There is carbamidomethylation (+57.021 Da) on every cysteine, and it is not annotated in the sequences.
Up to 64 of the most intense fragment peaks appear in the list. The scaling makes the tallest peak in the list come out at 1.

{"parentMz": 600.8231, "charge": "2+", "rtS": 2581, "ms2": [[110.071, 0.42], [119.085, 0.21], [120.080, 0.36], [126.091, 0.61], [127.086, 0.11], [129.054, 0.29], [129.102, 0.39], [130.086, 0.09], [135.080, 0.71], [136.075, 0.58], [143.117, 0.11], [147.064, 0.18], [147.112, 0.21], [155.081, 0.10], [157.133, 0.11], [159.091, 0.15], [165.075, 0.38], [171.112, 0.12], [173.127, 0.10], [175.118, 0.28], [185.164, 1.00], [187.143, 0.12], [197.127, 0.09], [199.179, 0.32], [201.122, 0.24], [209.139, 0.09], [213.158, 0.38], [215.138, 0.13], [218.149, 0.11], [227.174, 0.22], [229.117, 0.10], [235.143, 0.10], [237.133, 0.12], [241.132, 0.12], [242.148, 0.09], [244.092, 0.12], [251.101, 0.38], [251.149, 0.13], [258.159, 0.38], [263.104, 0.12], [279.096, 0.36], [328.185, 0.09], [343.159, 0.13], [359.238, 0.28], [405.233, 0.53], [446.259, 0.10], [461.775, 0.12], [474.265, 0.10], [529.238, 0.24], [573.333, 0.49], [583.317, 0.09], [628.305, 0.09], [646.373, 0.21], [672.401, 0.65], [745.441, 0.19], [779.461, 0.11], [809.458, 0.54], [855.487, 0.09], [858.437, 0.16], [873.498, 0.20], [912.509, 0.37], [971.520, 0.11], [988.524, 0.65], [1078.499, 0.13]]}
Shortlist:
1) DYIHVVDLAR, 99%
Mods: none
Elemental formula: C54H85N15O16
Calculated mass: 1199.6299 Da
Precursor mass error: +1.5 ppm
Matched intensity: 32%
Backbone bonds with an ion: 7 of 9
Stretches of unproven order: D1-Y2, L8-A9
Matched peaks: 672.401 y6+; 136.075 Y immonium; 809.458 y7+; 405.233 y7++; 573.333 y5+; 110.071 H immonium; 251.101 a2+; 279.096 b2+; 359.238 y3+; 175.118 y1+; 529.238 b4+; 461.775 y8++; 474.265 y4+; 628.305 b5+
Apparently also in the isolation window: VLDGAVTVLDAK [z=2] - 147.112 y1+; 213.158 b2+; 218.149 y2+; 328.185 b3+; 446.259 y4+; 646.373 y6+; 745.441 y7+; 873.498 y9+; 988.524 y10+

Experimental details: Experimental condition: organism: mouse gut microbiome with Escherichia coli spike-in; material: feces peptides spiked with E. coli peptides; treatment: 13C-labeled E. coli peptide spike-in; dose: 50 atom% 13C. The protein sample was treated with trypsin for digestion. Acquisition: HCD on Orbitrap Fusion.